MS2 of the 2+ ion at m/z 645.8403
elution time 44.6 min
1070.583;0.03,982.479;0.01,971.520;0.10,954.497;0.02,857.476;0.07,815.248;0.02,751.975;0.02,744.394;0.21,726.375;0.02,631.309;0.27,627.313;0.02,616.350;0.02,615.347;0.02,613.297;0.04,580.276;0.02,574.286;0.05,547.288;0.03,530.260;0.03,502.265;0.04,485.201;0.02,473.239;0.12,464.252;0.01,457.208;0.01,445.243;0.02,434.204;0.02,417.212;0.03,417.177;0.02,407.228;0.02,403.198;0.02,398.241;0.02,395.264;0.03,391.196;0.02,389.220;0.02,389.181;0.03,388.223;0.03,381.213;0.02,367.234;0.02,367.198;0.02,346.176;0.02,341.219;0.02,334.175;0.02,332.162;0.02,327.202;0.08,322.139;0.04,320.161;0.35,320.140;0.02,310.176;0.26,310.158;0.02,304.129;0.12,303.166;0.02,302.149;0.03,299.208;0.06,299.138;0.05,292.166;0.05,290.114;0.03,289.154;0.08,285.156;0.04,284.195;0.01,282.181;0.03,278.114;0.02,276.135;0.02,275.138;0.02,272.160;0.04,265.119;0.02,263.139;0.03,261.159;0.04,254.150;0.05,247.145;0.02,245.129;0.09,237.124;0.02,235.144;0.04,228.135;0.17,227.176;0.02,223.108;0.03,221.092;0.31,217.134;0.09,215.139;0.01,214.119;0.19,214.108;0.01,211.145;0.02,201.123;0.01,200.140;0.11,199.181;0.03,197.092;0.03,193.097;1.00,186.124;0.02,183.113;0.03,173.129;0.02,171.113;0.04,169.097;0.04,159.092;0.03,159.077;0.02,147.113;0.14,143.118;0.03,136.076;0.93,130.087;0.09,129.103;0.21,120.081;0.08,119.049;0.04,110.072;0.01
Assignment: GYVNLLGTYYK, probability 0.99
PTMs: none | Formula: C62H91N13O17 | Mass error: +0.4 ppm | Explained intensity: 78% | Bonds covered: 9 of 10 | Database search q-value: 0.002 | Source protein: WSC domain-containing protein (BOX15_Mlig011934g3, A0A267GHR3) | Taxon: Macrostomum lignano | Neutral mass: 1289.666 Da | Order not fixed by the main ion series: G1-Y2
Explained peaks: 129.103 y1-H2O, 130.087 y1-NH3, 136.076 immonium Y, 143.118 int LG-CO, 147.113 y1, 159.077 int GT, 171.113 int LG, 186.124 int VN-CO, 193.097 a2, 199.181 int LL-CO, 200.140 int NL-CO, 214.119 int VN, 221.092 b2, 227.176 int LL, 228.135 int NL, 235.144 int YV-CO, 237.124 int TY-CO, 254.150 int LGT-H2O, 263.139 int YV, 265.119 int TY, 272.160 int LGT, 284.195 int LLG, 292.166 a3, 302.149 b3-H2O, 304.129 int GTY-H2O, 310.176 y2, 320.161 b3, 322.139 int GTY, 327.202 int VNL, 341.219 int NLL, 398.241 int NLLG, 417.177 b4-NH3, 434.204 b4, 473.239 y3, 485.201 int GTYY, 530.260 b5-NH3, 547.288 b5, 574.286 y4, 613.297 y5-H2O, 631.309 y5, 744.394 y6, 857.476 y7, 954.497 y8-NH3, 971.520 y8, 1070.583 y9

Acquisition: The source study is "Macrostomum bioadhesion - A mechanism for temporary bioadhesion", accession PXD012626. Species of origin: Macrostomum lignano. The sample: strain: DV1. The proteins underwent trypsin digestion. Measured on Q Exactive (HCD).